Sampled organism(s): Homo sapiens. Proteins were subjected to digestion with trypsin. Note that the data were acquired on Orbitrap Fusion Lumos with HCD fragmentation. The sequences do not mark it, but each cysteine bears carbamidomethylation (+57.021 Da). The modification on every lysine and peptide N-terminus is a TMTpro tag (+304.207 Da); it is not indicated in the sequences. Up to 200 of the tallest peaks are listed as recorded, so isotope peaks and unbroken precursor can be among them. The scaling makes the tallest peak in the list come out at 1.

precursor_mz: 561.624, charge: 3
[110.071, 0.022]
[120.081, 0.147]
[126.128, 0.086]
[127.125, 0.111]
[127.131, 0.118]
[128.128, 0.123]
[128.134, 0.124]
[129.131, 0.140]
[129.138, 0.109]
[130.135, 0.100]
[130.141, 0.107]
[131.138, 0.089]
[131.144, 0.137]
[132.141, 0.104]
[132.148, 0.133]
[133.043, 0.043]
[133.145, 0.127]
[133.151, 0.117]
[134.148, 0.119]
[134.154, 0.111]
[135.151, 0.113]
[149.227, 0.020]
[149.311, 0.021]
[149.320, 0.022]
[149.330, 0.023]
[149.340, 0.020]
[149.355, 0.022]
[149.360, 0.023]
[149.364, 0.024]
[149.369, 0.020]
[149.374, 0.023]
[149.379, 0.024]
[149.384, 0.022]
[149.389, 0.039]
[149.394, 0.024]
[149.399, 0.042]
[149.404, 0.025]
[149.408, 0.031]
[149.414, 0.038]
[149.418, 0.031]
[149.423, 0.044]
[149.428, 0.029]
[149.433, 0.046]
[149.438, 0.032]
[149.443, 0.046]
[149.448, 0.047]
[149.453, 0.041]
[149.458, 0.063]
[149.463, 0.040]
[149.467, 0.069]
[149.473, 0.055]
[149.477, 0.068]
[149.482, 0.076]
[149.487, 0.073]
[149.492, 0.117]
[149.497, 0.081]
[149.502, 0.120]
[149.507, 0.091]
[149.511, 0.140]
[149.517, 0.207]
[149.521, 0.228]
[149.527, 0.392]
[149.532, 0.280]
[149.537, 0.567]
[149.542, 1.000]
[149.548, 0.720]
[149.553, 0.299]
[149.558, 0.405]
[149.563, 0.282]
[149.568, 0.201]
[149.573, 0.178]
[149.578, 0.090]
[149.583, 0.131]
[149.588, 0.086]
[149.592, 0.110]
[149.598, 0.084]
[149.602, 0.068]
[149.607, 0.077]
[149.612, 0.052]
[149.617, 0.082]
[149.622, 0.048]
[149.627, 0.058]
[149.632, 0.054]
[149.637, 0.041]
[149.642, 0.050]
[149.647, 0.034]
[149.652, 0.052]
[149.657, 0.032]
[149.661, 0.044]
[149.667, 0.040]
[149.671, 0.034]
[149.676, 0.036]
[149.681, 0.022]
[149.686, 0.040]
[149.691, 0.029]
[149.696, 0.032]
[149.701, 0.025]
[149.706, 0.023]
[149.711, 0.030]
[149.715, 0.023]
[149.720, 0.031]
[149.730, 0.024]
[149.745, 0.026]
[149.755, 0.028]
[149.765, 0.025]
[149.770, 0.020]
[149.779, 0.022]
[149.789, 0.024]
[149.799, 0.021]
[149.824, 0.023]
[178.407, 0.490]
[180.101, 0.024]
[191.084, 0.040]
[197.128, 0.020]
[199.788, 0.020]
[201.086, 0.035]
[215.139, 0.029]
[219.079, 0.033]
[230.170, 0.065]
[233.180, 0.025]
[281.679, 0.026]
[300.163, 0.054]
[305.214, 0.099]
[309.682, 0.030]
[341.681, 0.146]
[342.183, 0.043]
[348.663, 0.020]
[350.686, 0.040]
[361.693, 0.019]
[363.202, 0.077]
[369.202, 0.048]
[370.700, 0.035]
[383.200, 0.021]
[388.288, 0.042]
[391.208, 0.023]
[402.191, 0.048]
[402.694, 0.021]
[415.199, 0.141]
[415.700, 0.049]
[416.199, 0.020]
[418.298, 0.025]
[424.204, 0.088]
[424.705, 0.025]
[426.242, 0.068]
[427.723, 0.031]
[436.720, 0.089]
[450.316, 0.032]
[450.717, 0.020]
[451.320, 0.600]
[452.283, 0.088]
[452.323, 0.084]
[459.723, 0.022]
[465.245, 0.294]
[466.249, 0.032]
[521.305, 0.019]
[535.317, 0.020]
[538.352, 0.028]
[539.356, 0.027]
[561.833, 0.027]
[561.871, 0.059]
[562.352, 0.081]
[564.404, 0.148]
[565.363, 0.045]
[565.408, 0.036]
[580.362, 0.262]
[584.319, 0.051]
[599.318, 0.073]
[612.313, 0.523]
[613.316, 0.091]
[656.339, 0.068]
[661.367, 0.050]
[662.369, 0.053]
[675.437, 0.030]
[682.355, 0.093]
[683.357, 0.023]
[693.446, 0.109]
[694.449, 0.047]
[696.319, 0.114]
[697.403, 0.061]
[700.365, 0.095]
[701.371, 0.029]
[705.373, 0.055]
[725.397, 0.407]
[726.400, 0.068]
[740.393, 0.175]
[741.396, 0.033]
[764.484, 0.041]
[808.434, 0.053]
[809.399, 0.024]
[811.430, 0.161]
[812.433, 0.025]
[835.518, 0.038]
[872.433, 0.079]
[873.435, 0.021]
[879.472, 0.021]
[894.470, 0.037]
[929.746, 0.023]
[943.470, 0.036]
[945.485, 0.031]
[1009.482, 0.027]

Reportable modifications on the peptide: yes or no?
Yes. The peptide carries the following: oxidation on M4.

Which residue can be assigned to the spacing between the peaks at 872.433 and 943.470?
Taking the difference yields 71.037, in agreement with alanine (A), residue mass 71.037.

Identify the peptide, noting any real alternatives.
CFLM[+15.9949]ACEK, 99%

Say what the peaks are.
120.081: imm. F, 126.128: reporter ion, 127.125: reporter ion, 127.131: reporter ion, 128.128: reporter ion, 128.134: reporter ion, 129.131: reporter ion, 129.138: reporter ion, 130.135: reporter ion, 130.141: reporter ion, 131.138: reporter ion, 131.144: reporter ion, 132.141: reporter ion, 132.148: reporter ion, 133.043: imm. C(cam), 133.145: reporter ion, 133.151: reporter ion, 134.148: reporter ion, 134.154: reporter ion, 135.151: reporter ion, 281.679: y(2)-H2O^2, 305.214: cleaved tag, 361.693: y(3)-H2O^2, 370.700: y(3)^2, 451.320: y(1), 452.323: y(1) M+1, 465.245: b(1), 466.249: b(1) M+1, 562.352: y(2)-H2O, 580.362: y(2), 584.319: a(2), 612.313: b(2), 613.316: b(2) M+1, 697.403: a(3), 725.397: b(3), 726.400: b(3) M+1, 740.393: y(3), 741.396: y(3) M+1, 808.434: b(4)-CH4SO, 811.430: y(4), 812.433: y(4) M+1, 872.433: b(4), 873.435: b(4) M+1, 879.472: b(5)-CH4SO, 894.470: y(5)-CH4SO, 943.470: b(5)

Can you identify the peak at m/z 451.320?
That's y(1) at m/z 451.320, in other words the last residue (K), charge 1+.

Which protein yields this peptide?
Cytochrome c oxidase assembly factor 7 (COA7, Q96BR5), residues 95 to 102.